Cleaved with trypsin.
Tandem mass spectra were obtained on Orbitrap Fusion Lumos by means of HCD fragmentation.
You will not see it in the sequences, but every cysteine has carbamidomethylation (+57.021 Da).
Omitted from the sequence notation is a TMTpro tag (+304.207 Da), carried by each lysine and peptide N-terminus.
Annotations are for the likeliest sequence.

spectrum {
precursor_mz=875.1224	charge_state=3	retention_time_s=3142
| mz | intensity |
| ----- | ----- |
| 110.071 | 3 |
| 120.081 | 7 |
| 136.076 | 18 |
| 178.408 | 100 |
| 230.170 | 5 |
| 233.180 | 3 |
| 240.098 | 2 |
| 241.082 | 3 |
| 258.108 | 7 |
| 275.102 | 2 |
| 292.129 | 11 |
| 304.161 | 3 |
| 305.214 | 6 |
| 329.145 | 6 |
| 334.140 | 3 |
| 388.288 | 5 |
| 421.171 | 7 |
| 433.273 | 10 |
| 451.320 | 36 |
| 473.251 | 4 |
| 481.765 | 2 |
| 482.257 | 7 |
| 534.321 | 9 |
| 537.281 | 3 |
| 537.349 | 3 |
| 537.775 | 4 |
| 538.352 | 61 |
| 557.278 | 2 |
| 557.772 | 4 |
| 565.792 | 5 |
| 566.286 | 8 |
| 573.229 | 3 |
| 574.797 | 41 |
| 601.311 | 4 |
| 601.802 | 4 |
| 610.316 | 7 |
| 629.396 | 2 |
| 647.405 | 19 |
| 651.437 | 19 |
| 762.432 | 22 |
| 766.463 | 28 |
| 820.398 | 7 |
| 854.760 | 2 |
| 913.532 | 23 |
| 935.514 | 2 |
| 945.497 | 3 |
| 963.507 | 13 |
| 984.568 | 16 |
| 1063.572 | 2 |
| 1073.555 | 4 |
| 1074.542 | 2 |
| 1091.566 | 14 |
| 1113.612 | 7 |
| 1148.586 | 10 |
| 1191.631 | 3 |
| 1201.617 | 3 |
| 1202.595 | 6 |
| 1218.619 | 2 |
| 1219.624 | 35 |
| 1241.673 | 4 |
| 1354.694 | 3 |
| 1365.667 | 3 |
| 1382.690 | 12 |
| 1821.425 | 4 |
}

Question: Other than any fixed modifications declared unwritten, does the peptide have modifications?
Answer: None.

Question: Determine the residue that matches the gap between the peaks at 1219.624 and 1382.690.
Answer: The spacing of 163.066 matches tyrosine (Y), whose residue mass is 163.063.

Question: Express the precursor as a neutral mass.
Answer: M = (m/z − 1.00728) × 3 = 2622.345 Da.

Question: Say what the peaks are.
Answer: y1 +K = 451.32, y2 +S = 538.35, y3 +I = 651.44, y4 +D = 766.46, y5 +F = 913.53, y6 +A = 984.57, y7 +E = 1113.61, y8 +Q = 1241.67, b1 +Q = 433.27, b2 +T = 534.32, b3 +I = 647.41, b4 +D = 762.43, b6 +NS = 963.51, b7 +Q = 1091.57, b8 +G = 1148.59, b9 +A = 1219.62, b10 +Y = 1382.69, b3-H2O = 629.40, b6-H2O = 945.50, b7-H2O = 1073.56, b7-NH3 = 1074.54, b9-H2O = 1201.62, b9-NH3 = 1202.60, b10-NH3 = 1365.67, a6 = 935.51, a7 = 1063.57, a9 = 1191.63, a10 = 1354.69, internal-QE-H2O = 240.10, internal-QE = 258.11, internal-YQ = 292.13, internal-QEA = 329.15, internal-AFD = 334.14, internal-YQE = 421.17, immonium F = 120.08, immonium Y = 136.08, tag ion = 305.21

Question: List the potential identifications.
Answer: QTIDNSQGAYQEAFDISK [0.99]

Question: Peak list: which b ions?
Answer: b1, b2, b3, b4, b6, b7, b8, b9 and b10.

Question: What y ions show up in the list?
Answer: y1, y2, y3, y4, y5, y6, y7 and y8.